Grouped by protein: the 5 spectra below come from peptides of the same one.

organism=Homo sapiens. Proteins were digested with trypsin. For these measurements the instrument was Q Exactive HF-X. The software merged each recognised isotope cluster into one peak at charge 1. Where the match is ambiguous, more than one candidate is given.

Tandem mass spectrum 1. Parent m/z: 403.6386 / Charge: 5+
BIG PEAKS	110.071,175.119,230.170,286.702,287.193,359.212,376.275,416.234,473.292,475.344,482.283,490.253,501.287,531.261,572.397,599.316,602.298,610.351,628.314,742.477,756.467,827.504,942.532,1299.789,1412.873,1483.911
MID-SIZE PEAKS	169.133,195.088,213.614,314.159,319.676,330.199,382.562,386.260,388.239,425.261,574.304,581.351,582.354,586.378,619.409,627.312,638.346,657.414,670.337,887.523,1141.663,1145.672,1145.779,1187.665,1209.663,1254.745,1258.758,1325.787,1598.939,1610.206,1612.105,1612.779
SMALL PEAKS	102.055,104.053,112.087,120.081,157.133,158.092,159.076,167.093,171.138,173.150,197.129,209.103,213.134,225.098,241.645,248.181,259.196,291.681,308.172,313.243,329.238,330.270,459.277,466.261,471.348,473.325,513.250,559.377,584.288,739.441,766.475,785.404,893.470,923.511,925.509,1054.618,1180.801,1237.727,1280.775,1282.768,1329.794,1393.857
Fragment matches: Imm-E at 102.055; Imm-H at 110.071; Imm-R-NH3 at 112.087; y1-NH3 at 158.092; y1 at 175.119; internal AH at 209.103; internal HS at 225.098; intact tag at 230.170; a1 at 259.196; b1 at 287.193; a2 at 388.239; b2 at 416.234; internal LK[TMT6plex] at 471.348; internal K[TMT6plex]D at 473.292; b3-H2O at 513.250; b3 at 531.261; a4 at 574.304; internal HSK[TMT6plex] at 582.354; b4-H2O at 584.288; internal LK[TMT6plex]D at 586.378; b4 at 602.298; y3 at 619.409; internal N[Deamidated]ALK[TMT6plex] at 657.414; y4-NH3 at 739.441; y4 at 756.467; y5 at 827.504; y6-NH3 at 925.509; y6 at 942.532; b7 at 1187.665; y7-NH3 at 1282.768; y7 at 1299.789; y8 at 1412.873; y9 at 1483.911; y10 at 1598.939
Candidate: [TMT6plex]-GEN[Deamidated]ALK[TMT6plex]DAHSK[TMT6plex]R
Match probability: 0.99

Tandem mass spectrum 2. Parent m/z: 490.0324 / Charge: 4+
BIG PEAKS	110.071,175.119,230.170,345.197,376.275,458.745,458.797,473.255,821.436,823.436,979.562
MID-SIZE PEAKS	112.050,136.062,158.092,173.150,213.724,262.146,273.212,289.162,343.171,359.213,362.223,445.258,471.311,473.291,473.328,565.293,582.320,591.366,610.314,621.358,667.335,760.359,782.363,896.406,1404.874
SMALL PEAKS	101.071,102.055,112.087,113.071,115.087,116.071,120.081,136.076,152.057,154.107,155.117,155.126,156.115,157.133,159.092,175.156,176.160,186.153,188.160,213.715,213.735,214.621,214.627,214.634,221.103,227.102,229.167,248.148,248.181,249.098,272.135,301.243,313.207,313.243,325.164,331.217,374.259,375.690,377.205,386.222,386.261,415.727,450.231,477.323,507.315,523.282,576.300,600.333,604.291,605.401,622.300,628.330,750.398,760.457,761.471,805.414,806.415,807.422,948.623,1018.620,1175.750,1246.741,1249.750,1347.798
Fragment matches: Imm-Q at 101.071; Imm-H at 110.071; intact tag at 230.170; b4-H2O(2+) at 325.164; b1 at 345.197; y1 at 376.275; a2 at 445.258; b2 at 473.255; y2 at 477.323; a3 at 582.320; y3 at 591.366; b3 at 610.314; b4 at 667.335; b5 at 782.363; b6 at 896.406; y4 at 948.623; y6 at 1175.750; y8 at 1347.798
Candidate: [TMT6plex]-DQHGDNLK[TMT6plex]NTK[TMT6plex]
Match probability: 0.99

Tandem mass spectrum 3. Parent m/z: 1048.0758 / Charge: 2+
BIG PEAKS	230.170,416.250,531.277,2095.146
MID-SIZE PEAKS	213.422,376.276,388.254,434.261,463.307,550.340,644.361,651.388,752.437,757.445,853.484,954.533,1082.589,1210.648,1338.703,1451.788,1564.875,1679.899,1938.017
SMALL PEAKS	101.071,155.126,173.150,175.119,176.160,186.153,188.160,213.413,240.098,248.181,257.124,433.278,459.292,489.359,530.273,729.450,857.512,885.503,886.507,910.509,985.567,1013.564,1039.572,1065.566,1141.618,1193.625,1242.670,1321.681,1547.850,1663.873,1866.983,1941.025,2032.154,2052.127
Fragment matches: Imm-Q at 101.071; intact tag at 230.170; internal QQ at 257.124; y1 at 376.276; a1 at 388.254; b1 at 416.250; y2 at 463.307; b2 at 531.277; y3 at 550.340; b3 at 644.361; y4 at 651.388; a4 at 729.450; y5 at 752.437; b4 at 757.445; y6 at 853.484; a5 at 857.512; b5 at 885.503; b5+i at 886.507; y7 at 954.533; a6 at 985.567; b6 at 1013.564; precursor-NH3(2+) at 1039.572; y8-NH3 at 1065.566; y8 at 1082.589; b7 at 1141.618; y9-NH3 at 1193.625; y9 at 1210.648; b8 at 1242.670; y10-NH3 at 1321.681; y10 at 1338.703; y11 at 1451.788; y12-NH3 at 1547.850; y12 at 1564.875; y13 at 1679.899; precursor at 2095.146
Candidate: [TMT6plex]-WN[Deamidated]LLQQQTTTTSSK[TMT6plex]
Match probability: 0.99

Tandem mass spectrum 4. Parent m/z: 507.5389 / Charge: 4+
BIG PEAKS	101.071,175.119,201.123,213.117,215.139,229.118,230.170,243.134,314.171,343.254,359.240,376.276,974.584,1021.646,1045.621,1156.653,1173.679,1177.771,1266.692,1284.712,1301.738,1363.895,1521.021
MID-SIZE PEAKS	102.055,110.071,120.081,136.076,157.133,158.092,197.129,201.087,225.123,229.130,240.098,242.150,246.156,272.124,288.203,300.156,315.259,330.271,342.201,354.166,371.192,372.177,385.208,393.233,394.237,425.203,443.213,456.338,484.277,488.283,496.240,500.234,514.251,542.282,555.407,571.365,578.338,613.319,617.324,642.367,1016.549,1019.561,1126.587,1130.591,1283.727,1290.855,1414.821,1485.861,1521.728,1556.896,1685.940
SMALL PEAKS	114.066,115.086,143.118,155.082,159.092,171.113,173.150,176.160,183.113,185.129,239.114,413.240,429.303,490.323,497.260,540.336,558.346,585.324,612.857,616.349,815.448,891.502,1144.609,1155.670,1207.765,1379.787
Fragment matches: Imm-Q at 101.071; Imm-E at 102.055; internal AL-CO at 157.133; y1-NH3 at 158.092; y1 at 175.119; internal AL at 185.129; internal EA at 201.087; a2 at 201.123; internal EL-CO at 215.139; internal EL-H2O at 225.123; b2 at 229.118; y2-NH3 at 229.130; intact tag at 230.170; internal LQ at 242.150; internal EL at 243.134; y2 at 246.156; internal EAA at 272.124; internal LEA at 314.171; b3 at 342.201; internal ELE-H2O at 354.166; y3 at 359.240; internal ELE at 372.177; internal LEAA at 385.208; internal AK[TMT6plex] at 429.303; internal ELEA at 443.213; y4 at 488.283; internal AK[TMT6plex]E-H2O at 540.336; b5 at 542.282; internal AK[TMT6plex]E at 558.346; y8-H2O(2+) at 578.338; a6 at 585.324; b6 at 613.319; internal K[TMT6plex]EE at 616.349; y5 at 617.324; y9-H2O(2+) at 642.367; b14(2+) at 891.502; y6 at 974.584; y7 at 1045.621; y8-H2O at 1155.670; y8-NH3 at 1156.653; y8 at 1173.679; y9-H2O at 1283.727; y9-NH3 at 1284.712; y9 at 1301.738; y10 at 1414.821; y11 at 1485.861; y12 at 1556.896; y13 at 1685.940
Candidate: VELEAALQQAK[TMT6plex]EELAR
Match probability: 0.99

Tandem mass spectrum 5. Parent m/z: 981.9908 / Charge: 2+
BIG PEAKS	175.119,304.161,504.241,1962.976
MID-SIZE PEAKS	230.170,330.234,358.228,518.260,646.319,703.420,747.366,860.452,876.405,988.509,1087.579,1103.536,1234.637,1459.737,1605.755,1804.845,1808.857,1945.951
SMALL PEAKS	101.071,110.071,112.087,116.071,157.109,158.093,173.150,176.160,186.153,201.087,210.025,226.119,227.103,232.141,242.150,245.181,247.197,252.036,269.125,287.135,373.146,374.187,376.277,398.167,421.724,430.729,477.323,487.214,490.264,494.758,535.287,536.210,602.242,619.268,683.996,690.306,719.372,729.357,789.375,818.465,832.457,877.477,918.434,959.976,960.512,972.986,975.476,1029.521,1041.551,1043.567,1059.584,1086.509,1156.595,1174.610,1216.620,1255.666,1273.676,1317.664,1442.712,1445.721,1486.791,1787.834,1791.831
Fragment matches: Imm-Q at 101.071; Imm-R-NH3 at 112.087; y1-H2O at 157.109; y1-NH3 at 158.093; y1 at 175.119; internal AE at 201.087; intact tag at 230.170; internal LQ at 242.150; y2-NH3 at 287.135; y2 at 304.161; a1 at 330.234; b1 at 358.228; y4-NH3 at 487.214; a2 at 490.264; y4 at 504.241; b2 at 518.260; y5-NH3 at 602.242; y5 at 619.268; b3 at 646.319; y6 at 690.306; a4 at 719.372; b4-H2O at 729.357; b4 at 747.366; y7 at 789.375; a5 at 832.457; b5 at 860.452; y8 at 876.405; a6 at 960.512; precursor-H2O(2+) at 972.986; y9 at 975.476; b6 at 988.509; a7 at 1059.584; y10-NH3 at 1086.509; b7 at 1087.579; y10 at 1103.536; b8-H2O at 1156.595; b8 at 1174.610; y11 at 1216.620; b9-H2O at 1255.666; b9 at 1273.676; y12 at 1317.664; b11-NH3 at 1442.712; y13 at 1445.721; b11 at 1459.737; y14 at 1605.755; precursor at 1962.976
Candidate: [TMT6plex]-QC[Carbamidomethyl]QTLQVSVADAEQ[Deamidated]R
Match probability: 0.99

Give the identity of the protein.
Keratin, type II cytoskeletal 4 (KRT4, P19013).

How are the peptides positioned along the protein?
WNLLQQQTTTTSSK (169-182), DQHGDNLKNTK (342-352), QCQTLQVSVADAEQR (375-389), GENALKDAHSKR (390-401), VELEAALQQAKEELAR (402-417).

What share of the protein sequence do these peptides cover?
Of 520 residues, they cover 68 (13%).